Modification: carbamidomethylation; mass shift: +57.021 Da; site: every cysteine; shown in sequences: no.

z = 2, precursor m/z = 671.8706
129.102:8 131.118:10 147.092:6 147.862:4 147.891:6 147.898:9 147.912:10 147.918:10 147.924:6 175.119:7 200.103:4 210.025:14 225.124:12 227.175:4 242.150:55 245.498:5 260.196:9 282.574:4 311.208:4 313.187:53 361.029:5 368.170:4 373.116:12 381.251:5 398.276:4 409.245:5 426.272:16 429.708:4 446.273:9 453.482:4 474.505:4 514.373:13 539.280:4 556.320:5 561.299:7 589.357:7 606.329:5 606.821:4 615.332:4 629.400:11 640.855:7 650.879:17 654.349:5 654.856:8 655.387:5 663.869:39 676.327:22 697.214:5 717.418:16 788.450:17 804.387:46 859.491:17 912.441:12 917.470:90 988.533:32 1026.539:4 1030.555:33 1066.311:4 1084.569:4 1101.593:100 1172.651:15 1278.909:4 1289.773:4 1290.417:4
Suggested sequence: LQAILQDDSALR (99%)
Molecular formula: C57H99N17O20; Calculated monoisotopic mass: 1341.7252 Da; Explained intensity: 55%; From protein: CT398-like coiled coil hairpin domain-containing protein (cbdbA298, A0A916NU91); Location: 27-38; Protein's organism: Dehalococcoides mccartyi
Fragment ions:
175.119: y1
200.103: internal QA
225.124: b2-NH3
227.175: internal IL
242.150: b2
313.187: b3
398.276: a4
409.245: b4-NH3
426.272: b4
446.273: y4
561.299: y5
606.329: y11-H2O++
606.821: y11-NH3++
615.332: y11++
676.327: y6
804.387: y7
917.470: y8
1030.555: y9
1084.569: y10-NH3
1101.593: y10

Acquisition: The sample under study is from Dehalococcoides mccartyi CBDB1. Recorded for this sample: strain: CBDB1; material: cells; medium: carbonate-buffered synthetic medium with acetate, hydrogen and 1,2,3-trichlorobenzene. Digestion enzyme: trypsin.